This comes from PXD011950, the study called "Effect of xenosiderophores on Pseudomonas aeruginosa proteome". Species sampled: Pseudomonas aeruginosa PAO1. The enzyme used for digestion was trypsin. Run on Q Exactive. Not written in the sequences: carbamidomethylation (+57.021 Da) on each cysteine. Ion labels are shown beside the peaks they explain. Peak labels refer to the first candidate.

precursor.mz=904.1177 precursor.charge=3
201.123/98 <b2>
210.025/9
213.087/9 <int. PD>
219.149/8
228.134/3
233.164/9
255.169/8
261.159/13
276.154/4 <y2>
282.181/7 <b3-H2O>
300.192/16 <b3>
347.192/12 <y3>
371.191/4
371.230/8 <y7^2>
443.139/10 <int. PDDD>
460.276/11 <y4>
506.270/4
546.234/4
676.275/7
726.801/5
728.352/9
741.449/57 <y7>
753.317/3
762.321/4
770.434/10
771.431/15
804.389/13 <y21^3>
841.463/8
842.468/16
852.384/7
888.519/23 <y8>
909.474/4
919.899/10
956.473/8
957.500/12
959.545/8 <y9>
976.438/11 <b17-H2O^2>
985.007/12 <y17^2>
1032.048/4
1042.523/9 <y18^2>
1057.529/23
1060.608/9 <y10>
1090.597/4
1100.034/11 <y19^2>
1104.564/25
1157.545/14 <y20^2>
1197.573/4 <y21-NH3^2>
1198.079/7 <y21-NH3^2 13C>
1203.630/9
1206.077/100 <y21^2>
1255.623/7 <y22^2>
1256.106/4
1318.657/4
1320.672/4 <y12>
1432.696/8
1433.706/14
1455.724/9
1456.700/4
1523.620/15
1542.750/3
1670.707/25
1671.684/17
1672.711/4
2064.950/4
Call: SLVPDDDYLTRDMETAFPALLAEK - very strong
Formula: C120H188N28O41S
Theoretical neutral mass: 2709.3207 Da
Precursor mass error: +3.9 ppm
Intensity explained: 57%
From protein: NAD-specific glutamate dehydrogenase (gdhB, Q9HZE0)
Residues: 1296-1319
Taxon: Pseudomonas aeruginosa
Measured neutral mass: 2709.331 Da